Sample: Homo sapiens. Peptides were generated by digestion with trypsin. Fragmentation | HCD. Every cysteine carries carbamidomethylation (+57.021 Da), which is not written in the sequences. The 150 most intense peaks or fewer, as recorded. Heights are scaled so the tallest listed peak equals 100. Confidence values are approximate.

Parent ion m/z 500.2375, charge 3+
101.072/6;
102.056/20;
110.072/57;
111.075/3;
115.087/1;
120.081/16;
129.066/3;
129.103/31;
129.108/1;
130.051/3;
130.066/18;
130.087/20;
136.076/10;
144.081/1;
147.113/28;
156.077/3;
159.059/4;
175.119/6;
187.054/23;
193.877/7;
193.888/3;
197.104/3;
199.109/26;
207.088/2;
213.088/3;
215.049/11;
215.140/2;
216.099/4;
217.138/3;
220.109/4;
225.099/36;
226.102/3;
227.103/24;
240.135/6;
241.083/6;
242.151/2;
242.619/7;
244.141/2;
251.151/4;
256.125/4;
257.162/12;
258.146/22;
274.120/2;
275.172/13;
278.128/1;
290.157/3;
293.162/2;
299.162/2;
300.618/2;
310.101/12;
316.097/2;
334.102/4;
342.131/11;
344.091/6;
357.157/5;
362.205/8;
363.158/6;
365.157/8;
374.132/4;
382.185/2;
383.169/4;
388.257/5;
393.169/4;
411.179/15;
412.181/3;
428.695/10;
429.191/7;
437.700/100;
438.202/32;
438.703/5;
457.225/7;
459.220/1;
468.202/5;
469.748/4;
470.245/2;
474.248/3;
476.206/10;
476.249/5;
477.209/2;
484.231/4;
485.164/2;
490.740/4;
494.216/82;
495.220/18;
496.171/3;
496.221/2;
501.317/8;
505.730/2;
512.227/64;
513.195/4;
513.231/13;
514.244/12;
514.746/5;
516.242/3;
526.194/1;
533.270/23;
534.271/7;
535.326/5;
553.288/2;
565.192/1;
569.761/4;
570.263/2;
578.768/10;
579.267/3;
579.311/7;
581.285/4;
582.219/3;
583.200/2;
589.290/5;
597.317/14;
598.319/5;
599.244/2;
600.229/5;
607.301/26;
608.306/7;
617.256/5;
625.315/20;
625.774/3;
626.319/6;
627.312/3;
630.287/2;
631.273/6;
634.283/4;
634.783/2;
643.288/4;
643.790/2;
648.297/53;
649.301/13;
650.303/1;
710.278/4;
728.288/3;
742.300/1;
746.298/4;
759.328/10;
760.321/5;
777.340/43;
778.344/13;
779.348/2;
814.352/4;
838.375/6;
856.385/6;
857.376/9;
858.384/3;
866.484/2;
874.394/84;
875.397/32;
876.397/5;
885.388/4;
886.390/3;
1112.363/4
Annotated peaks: 147.11 y1 +K, 275.17 y2 +Q, 362.21 y3 +S, 476.25 y4 +N, 533.27 y5 +G, 648.30 y6 +D, 777.34 y7 +E, 874.39 y8 +P, 437.70 y8²⁺, 225.10 b2 +HS, 411.18 b3 +W, 512.23 b4 +T, 625.32 b5 +I, 129.10 y1-H2O, 130.09 y1-NH3, 257.16 y2-H2O, 258.15 y2-NH3, 459.22 y4-NH3, 516.24 y5-NH3, 630.29 y6-H2O, 631.27 y6-NH3, 759.33 y7-H2O, 760.32 y7-NH3, 856.39 y8-H2O, 428.70 y8-H2O²⁺, 429.19 y8-NH3²⁺, 207.09 b2-H2O, 393.17 b3-H2O, 494.22 b4-H2O, 607.30 b5-H2O, 197.10 a2, 484.23 a4, 597.32 a5, 199.11 int(PE-CO), 215.14 int(TI), 216.10 int(SQ), 227.10 int(PE), 274.12 int(SW), 342.13 int(PED), 374.13 int(DGNS), 513.20 int(PEDGN), 600.23 int(PEDGNS), 101.07 imm. Q, 102.06 imm. E, 110.07 imm. H, 111.08 imm. H iso1, 226.10 b2 iso1, 412.18 b3 iso1, 438.20 y8²⁺ iso1, 438.70 y8²⁺ iso2, 495.22 b4-H2O iso1, 496.22 b4-H2O iso2, 513.23 b4 iso1, 534.27 y5 iso1, 598.32 a5 iso1, 608.31 b5-H2O iso1, 626.32 b5 iso1, 649.30 y6 iso1, 650.30 y6 iso2, 778.34 y7 iso1, 779.35 y7 iso2, 875.40 y8 iso1, 876.40 y8 iso2
Rank 1: HSWTIPEDGNSQK [99%]
Molecular formula: C64H95N19O23
Calculated mass: 1497.6848 Da
Error: +3.9 ppm
Share of listed intensity explained: 73%
Protein: Multimerin-1 (MMRN1, Q13201)
Species: Homo sapiens
Residues whose order the peaks leave open: H1-S2